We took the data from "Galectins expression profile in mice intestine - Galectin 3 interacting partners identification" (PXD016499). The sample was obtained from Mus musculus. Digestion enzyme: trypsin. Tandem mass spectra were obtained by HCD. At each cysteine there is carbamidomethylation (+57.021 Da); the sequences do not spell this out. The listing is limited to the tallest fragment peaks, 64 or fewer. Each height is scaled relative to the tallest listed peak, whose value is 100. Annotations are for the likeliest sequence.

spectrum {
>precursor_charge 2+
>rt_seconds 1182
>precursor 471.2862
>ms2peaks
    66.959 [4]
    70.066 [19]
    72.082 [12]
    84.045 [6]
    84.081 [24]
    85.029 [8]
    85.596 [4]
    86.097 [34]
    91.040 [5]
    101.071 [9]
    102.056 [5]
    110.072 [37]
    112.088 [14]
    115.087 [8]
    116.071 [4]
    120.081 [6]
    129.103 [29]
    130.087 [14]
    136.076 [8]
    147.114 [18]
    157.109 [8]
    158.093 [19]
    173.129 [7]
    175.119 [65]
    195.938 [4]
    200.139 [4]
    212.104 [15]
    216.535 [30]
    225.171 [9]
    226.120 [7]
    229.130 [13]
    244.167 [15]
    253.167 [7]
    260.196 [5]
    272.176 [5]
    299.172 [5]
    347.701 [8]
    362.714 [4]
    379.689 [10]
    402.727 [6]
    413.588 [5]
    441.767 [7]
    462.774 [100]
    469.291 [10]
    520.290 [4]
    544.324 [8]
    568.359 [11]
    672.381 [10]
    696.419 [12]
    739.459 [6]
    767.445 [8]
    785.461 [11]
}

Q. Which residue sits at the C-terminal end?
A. Residue: arginine (R).

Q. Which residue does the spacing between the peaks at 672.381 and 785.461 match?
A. The observed gap, 113.080, agrees with the residue mass of leucine or isoleucine (L/I), 113.084.

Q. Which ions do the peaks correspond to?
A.
ion	m/z
y1	175.12
y5	544.32
y6	672.38
y7	785.46
b4	469.29
b5	568.36
b6	696.42
b7	767.45
y1-18	157.11
y1-17	158.09
y2-17	229.13
b2-17	253.17
a7	739.46
p-17^2+	462.77
internal QAV	299.17
imm(V)	72.08
imm(Q-17)	84.05
imm(L/I)	86.10
imm(Q)	101.07
imm(R-17)	112.09

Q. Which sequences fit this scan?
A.
* RLQAVQAR	99%

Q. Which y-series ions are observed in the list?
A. y1, y5, y6 and y7.

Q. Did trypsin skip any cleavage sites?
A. The peptide has 1, after R1.

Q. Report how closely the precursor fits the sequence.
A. The deviation from the calculated m/z of 471.2856 is +1.3 ppm.